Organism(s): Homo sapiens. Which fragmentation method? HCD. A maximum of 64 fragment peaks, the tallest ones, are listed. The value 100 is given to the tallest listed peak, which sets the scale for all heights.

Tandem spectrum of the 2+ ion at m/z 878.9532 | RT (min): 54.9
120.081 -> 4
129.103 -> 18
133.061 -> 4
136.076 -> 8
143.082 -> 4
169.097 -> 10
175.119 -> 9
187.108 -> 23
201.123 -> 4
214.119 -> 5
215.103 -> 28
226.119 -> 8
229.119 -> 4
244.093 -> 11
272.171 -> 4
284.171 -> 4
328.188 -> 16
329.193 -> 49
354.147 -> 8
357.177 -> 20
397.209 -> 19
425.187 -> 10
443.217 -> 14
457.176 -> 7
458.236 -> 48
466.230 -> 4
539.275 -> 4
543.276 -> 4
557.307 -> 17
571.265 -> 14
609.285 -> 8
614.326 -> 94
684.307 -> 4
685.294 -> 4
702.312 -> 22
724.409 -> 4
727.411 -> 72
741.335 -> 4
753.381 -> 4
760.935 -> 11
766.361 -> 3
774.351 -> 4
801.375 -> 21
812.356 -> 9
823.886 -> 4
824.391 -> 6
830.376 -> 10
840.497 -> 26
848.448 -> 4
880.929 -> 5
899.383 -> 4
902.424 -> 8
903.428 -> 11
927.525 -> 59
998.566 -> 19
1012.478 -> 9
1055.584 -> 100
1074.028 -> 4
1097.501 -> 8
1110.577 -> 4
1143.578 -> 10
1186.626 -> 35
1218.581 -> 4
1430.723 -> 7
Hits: {"DVLDQMGASILGVEGPR": "99%"}
Formula: C74H125N21O26S; Calculated monoisotopic mass: 1755.8825 Da; Bond coverage: 15 of 16; Protein: NLR family member X1 (NLRX1, Q86UT6); Residues: 592-608; Species: Homo sapiens
Peak annotations: 175.119 y1, 187.108 a2, 201.123 internal SI, 215.103 b2, 229.119 internal LD, 244.093 internal DQ, 272.171 y2, 328.188 b3, 329.193 y3, 357.177 internal LDQ, 443.217 b4, 458.236 y4, 557.307 y5, 614.326 y6, 684.307 b6-18, 685.294 b6-17, 702.312 b6, 727.411 y7, 812.356 b8-18, 830.376 b8, 840.497 y8, 927.525 y9, 998.566 y10, 1012.478 b10-18, 1055.584 y11, 1143.578 b11, 1186.626 y12